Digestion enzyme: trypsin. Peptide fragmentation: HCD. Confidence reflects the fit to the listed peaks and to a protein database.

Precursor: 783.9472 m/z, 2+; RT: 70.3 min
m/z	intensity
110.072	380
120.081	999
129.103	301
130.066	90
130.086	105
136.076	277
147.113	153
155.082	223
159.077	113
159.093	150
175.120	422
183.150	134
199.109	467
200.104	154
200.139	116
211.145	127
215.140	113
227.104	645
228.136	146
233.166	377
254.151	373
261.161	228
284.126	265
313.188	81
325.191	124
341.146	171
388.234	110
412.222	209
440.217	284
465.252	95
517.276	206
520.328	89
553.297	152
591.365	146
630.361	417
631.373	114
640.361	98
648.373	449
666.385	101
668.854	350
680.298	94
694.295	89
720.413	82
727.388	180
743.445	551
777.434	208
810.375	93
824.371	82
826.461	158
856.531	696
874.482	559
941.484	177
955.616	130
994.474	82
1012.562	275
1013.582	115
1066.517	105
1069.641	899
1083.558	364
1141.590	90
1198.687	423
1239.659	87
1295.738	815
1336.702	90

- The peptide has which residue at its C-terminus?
  Arginine, written R.

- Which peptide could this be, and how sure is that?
  1. ASLPEGGVLLLENVR - confident

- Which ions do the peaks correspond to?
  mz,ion
175.120,y1
388.234,y3
517.276,y4
630.361,y5
743.445,y6
856.531,y7
1069.641,y10
1198.687,y11
1295.738,y12
648.373,y12 2+
159.077,b2
254.151,b3-H2O
284.126,internal PEG
341.146,internal PEGG
440.217,internal PEGGV
553.297,internal PEGGVL

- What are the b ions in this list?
  b2.

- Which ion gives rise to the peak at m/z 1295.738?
  The peak at m/z 1295.738 is the ion y12, which here means the last 12 residues (PEGGVLLLENVR), charge 1+.

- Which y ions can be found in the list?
  y1, y3, y4, y5, y6, y7, y10, y11 and y12.

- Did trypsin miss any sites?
  Count: 0.